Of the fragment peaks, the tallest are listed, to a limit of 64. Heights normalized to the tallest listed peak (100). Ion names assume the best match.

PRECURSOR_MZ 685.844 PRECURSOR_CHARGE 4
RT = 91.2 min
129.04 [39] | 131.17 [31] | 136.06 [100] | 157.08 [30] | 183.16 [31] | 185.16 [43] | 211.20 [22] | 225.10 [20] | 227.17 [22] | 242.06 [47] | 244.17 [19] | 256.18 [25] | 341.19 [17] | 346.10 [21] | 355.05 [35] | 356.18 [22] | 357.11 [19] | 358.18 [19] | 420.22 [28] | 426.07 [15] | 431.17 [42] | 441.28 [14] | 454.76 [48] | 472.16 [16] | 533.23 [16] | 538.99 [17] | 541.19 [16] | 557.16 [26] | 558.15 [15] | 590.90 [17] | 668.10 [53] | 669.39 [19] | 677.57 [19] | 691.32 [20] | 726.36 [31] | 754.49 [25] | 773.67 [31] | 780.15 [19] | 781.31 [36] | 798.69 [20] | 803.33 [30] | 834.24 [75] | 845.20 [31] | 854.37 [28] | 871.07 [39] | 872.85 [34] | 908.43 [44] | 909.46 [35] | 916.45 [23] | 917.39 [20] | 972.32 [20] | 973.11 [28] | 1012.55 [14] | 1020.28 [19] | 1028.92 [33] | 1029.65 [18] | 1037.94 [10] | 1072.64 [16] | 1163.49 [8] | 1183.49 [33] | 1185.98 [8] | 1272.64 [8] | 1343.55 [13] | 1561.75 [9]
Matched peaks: 244.17 y2+ +PK; 358.18 y3+ +N; 691.32 y6+ +FGE; 346.10 y6++; 854.37 y7+ +Y; 541.19 y9++ +VK; 590.90 y10++ +V; 872.85 y15++; 972.32 y17++ +AQ; 1028.92 y18++ +I; 1185.98 y21++ +DAK; 242.06 b2+ +LQ; 557.16 b5+ +EDA; 1183.49 b11+; 129.04 y1-H2O+; 227.17 y2-NH3+; 341.19 y3-NH3+; 1163.49 y10-NH3+; 225.10 b2-NH3+; 871.07 b16-H2O++; 781.31 b14++ or b7-NH3+; 136.06 imm(Y)
Rank 1: LQEDAKIAQDAFDDVVKYFGENPK (prob. 0.99)
Chemical formula: C123H186N30O41
Calculated mass: 2739.3392 Da
Intensity explained: 37%
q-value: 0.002
Neutral mass: 2739.347 Da

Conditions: Material from Mus musculus was analysed. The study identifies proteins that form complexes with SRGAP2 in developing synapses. Sample details: strain: Swiss; material: brain synaptic membrane fraction; time: postnatal day 15; extract: co-immunoprecipitation, on-bead tryptic digest. Proteolytic enzyme: trypsin. These are HCD spectra acquired on Orbitrap Fusion. MS2 resolution: low (0.5 m/z tolerance).